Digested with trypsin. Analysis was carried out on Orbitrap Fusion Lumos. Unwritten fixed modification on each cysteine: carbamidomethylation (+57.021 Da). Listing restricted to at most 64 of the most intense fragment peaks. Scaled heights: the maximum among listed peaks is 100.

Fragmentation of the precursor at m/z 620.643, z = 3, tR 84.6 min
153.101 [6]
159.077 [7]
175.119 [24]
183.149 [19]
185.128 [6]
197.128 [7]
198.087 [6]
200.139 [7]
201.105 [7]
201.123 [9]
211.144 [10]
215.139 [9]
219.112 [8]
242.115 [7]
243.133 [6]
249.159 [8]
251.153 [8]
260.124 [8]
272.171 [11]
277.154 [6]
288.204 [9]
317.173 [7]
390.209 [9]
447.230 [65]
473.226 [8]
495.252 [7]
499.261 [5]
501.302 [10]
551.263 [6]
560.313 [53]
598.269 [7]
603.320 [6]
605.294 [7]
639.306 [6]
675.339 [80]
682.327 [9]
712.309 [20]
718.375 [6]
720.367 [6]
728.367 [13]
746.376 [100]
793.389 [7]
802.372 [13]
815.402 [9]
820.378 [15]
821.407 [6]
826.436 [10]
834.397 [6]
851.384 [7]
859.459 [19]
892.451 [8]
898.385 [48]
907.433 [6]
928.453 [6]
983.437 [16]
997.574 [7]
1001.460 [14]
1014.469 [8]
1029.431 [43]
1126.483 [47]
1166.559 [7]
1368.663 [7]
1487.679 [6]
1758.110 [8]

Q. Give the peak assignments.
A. 175.12: y1+, 390.21: y3+, 447.23: y4+, 560.31: y5+, 675.34: y6+, 746.38: y7+, 859.46: y8+, 159.08: b2+, 260.12: b3+, 1001.46: b10+, 728.37: y7-H2O+, 242.12: b3-H2O+, 605.29: b6-H2O+, 820.38: b9-H2O+, 983.44: b10-H2O+, 185.13: int(IA), 197.13: int(TL-H2O), 215.14: int(TL), 249.16: int(LY-CO), 277.15: int(LY)

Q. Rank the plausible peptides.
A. TGTLYSASGYIADLGTNR
Certainty: secure